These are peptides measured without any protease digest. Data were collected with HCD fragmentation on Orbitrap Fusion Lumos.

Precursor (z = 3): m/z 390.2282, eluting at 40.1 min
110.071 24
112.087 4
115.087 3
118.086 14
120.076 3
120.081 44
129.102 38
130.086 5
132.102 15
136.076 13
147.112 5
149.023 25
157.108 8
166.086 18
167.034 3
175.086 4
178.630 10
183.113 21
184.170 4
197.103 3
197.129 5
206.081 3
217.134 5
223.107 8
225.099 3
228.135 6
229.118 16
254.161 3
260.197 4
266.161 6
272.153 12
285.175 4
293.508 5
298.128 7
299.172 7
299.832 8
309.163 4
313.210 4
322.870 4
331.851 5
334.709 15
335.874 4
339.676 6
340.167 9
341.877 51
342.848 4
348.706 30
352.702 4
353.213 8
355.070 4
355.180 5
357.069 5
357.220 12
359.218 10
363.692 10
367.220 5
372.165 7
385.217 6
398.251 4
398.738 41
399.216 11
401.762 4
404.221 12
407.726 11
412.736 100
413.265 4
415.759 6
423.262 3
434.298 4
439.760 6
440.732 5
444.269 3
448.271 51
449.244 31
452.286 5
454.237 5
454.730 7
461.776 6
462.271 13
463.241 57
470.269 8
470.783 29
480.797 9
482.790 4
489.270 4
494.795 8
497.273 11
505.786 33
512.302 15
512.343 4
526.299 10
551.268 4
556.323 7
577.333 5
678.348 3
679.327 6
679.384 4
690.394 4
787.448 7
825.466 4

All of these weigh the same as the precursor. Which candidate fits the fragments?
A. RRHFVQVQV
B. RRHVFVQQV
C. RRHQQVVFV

RRHFVQVQV, listed as A.

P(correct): 99%
Peak labels: imm(H) = 110.07, imm(R-NH3) = 112.09, y1 = 118.09, imm(F) = 120.08, b2²⁺ = 157.11, y2-H2O = 228.14, y2-NH3 = 229.12, b4²⁺ = 299.17, b2 = 313.21, b5²⁺ = 348.71, b6-NH3²⁺ = 404.22, b6²⁺ = 412.74, b7²⁺ = 462.27, b8²⁺ = 526.30, b5-NH3 = 679.38